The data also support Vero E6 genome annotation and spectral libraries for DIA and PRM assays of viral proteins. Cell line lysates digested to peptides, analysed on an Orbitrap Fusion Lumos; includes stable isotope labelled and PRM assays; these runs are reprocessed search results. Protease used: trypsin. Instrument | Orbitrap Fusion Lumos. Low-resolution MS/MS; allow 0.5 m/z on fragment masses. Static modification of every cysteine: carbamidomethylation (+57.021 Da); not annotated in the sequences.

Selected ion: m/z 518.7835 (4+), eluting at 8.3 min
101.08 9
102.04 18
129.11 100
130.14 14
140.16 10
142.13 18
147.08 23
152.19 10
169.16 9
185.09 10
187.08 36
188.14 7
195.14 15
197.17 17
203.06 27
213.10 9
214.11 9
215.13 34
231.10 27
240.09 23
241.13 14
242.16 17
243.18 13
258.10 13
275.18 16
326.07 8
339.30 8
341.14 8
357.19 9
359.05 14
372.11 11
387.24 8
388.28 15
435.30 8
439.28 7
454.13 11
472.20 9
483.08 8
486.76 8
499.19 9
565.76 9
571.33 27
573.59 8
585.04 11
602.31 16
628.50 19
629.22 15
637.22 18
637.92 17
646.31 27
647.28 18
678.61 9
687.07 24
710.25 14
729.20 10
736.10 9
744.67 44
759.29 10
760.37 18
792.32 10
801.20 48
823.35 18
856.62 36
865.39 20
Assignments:
ion	m/z
y1+	147.08
y2+	275.18
y3+	388.28
y5+	646.31
y6+	759.29
y9++	573.59
y11++	687.07
y12++	744.67
y13++	801.20
b2+	215.13
b4+	472.20
y1-H2O+	129.11
y7-H2O++	435.30
b2-H2O+	197.17
b3-H2O+	326.07
b4-H2O+	454.13
a2+	187.08
Likeliest peptide: LTEQLDVKEEQIEELKK
How sure: confident
Alternative assignments: -
Mods: none | Chemical formula: C90H154N22O33 | Calculated mass: 2071.1049 Da | Precursor error: +0.0 ppm | Explained intensity: 40% | Bonds covered: 10 of 16 | Residues whose order the peaks leave open: L1-T2, E3-Q4, V7-K8, E9-Q11